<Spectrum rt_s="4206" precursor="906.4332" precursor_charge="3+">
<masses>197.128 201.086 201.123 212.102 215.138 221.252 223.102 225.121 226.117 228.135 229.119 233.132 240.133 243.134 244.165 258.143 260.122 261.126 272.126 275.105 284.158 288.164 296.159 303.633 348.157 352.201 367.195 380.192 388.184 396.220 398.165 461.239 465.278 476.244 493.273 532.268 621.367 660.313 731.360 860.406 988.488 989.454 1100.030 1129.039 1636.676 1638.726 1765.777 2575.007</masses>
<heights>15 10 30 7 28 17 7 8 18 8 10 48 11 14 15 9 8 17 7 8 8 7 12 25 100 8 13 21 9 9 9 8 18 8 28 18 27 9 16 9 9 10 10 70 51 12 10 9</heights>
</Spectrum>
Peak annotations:
| m/z | ion |
|---|---|
| 532.268 | y5 |
| 731.360 | y7 +AQ |
| 860.406 | y8 +E |
| 989.454 | y9 +E |
| 1636.676 | y14 |
| 1129.039 | y20²⁺ |
| 201.123 | b2 +TV |
| 348.157 | b3 +M[Oxidation] |
| 461.239 | b4 +I |
| 258.143 | y2-NH3 |
| 229.119 | y4-H2O²⁺ |
| 284.158 | b3-CH4SO |
| 380.192 | int. PGPQ |
| 396.220 | int. GPQL |
| 493.273 | int. PGPQL |
| 621.367 | int. PGPQLK |
Leading candidate: TVM[Oxidation]IPGPQLKPEEEYEEAQGEAQK (very likely, 90%)
Monoisotopic mass: 2716.2902 Da | Bonds covered: 8 of 23 | Protein: Large ribosomal subunit protein mL45 (MRPL45, Q9BRJ2) | Protein's organism: Homo sapiens

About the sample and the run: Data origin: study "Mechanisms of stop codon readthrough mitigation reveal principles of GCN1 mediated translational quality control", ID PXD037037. Species listed for the study: Caenorhabditis elegans and Homo sapiens. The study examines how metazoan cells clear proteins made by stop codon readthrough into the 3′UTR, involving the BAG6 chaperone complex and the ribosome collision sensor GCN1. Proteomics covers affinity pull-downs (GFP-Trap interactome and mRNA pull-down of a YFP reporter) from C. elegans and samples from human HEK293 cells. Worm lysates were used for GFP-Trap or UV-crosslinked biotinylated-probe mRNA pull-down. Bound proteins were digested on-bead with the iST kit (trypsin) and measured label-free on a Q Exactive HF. Peptides were produced with trypsin as the protease. Fragmentation by HCD; spectra measured on Q Exactive HF.